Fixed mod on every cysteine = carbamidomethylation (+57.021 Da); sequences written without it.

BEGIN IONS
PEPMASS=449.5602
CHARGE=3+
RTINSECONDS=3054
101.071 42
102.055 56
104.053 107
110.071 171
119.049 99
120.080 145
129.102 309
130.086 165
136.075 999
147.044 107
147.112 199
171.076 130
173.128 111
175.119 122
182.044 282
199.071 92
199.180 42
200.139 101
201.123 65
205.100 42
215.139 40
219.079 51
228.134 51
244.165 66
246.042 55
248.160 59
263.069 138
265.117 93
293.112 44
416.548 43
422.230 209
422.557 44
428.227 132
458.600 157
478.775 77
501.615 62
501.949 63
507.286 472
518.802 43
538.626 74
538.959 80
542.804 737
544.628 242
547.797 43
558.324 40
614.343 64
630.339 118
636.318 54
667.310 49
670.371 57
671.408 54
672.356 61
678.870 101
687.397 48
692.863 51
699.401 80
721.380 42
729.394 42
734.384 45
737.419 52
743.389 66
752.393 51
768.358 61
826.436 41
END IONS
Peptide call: DM(+15.99)AGIGRPGMLGR, 0.99
Modifications: oxidation on M2
Chemical formula: C54H95N19O17S2
Precursor error: -0.5 ppm
Explained intensity: 30%
Backbone bonds with an ion: 6 of 12
Order not fixed by the main ion series: D1-M2, G6-R7, P8-G12
Interpreted peaks: {"104.053": "imm(M)", "175.119": "y1+", "199.071": "b2-CH4SO+", "228.134": "GIG internal", "263.069": "b2+", "422.230": "y8++", "428.227": "precursor-CH4SO+++", "478.775": "y9++", "507.286": "y10++", "542.804": "y11++", "630.339": "y6+", "826.436": "y8-NH3+"}

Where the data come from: Enzyme used for proteolysis: trypsin. The measurements used Orbitrap Exploris 480 as the mass spectrometer and HCD for fragmentation.